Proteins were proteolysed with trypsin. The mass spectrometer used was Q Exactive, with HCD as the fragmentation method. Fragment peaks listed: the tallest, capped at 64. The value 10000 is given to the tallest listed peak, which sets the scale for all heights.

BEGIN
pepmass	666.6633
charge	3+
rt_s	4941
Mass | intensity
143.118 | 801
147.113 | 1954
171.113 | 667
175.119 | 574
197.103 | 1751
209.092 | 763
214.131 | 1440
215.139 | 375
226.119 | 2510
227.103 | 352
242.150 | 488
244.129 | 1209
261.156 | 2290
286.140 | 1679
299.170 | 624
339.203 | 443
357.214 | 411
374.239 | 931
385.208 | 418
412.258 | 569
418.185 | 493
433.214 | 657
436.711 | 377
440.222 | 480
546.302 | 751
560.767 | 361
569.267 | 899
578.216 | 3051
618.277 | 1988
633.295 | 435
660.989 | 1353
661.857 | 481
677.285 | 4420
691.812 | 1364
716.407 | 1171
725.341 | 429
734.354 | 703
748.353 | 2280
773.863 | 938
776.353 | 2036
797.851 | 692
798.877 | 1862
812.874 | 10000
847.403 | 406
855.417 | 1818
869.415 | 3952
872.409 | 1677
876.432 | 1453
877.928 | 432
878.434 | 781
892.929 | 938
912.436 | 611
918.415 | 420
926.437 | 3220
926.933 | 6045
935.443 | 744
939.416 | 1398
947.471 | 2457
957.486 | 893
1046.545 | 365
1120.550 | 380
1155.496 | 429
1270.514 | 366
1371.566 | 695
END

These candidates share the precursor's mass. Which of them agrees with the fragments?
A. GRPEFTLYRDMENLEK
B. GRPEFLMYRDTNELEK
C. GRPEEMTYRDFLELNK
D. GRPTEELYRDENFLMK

Candidate C. b and y ions matched in the spectrum: 6 for A, 5 for B, 14 for C and 4 for D.

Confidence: very high
Peak labels:
y1 147.113
b2-NH3 197.103
internal PE-H2O 209.092
b2 214.131
internal PE 227.103
y2-NH3 244.129
y2 261.156
y3-NH3 357.214
y3 374.239
b4 440.222
b9²⁺ 560.767
b5 569.267
b10²⁺ 618.277
precursor-NH3³⁺ 660.989
b11²⁺ 691.812
b12²⁺ 748.353
b13²⁺ 812.874
b14²⁺ 869.415
y14²⁺ 892.929
b15²⁺ 926.437
b15²⁺ 13C 926.933
Likely also present: GDLVAC[Carbamidomethyl]GILSGNR (2+, m/z 666.34): y1 175.119, b3 286.140, b4 385.208, y4 433.214, y5 546.302, y7 716.407, y8 876.432, y9 947.471, y10 1046.545